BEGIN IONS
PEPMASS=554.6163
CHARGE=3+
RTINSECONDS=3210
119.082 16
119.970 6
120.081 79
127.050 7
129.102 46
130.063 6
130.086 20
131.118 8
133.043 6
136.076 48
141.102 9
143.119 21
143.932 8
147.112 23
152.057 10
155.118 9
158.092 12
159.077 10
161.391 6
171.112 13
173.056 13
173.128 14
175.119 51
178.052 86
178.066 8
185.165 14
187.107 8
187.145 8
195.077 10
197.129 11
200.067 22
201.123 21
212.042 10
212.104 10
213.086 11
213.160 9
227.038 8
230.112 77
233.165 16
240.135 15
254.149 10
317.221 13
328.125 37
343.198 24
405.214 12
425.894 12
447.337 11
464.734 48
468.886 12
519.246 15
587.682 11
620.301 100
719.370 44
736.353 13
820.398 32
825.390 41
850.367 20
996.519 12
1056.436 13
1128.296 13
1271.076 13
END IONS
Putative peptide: TQIVGDDLTVTNTER - very high, 99%
Elemental formula: C68H116N20O28; Calculated monoisotopic mass: 1660.8268 Da; Cleavages seen: 6 of 14; Protein match: phosphopyruvate hydratase (Tb10.70.4740, Q38BV6); Organism: Trypanosoma brucei; Stretches of unproven order: T1-Q2, V4-T9, T11-N12, T13-E14
Ions assigned: 175.119 -> y1, 405.214 -> y3, 620.301 -> y5, 719.370 -> y6, 230.112 -> b2, 343.198 -> b3, 158.092 -> y1-NH3, 212.104 -> b2-H2O, 213.086 -> b2-NH3

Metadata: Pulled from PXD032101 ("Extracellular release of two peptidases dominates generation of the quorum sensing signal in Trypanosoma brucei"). Material from Trypanosoma brucei was analysed. Parasites incubated 2 h in serum-free Creek's Minimal Medium; supernatant acetone-precipitated, short SDS-PAGE, in-gel trypsin digestion; nano-HPLC (Acclaim PepMap 50 cm) on Q Exactive, 90 min gradient, MASCOT search. Conditions of this sample: material: culture supernatant (released proteins); medium: Creek's Minimal Medium without serum; time: stumpy form; extract: acetone-precipitated protein, in-gel trypsin digest. Proteins were proteolysed with trypsin. MS/MS acquired on Q Exactive.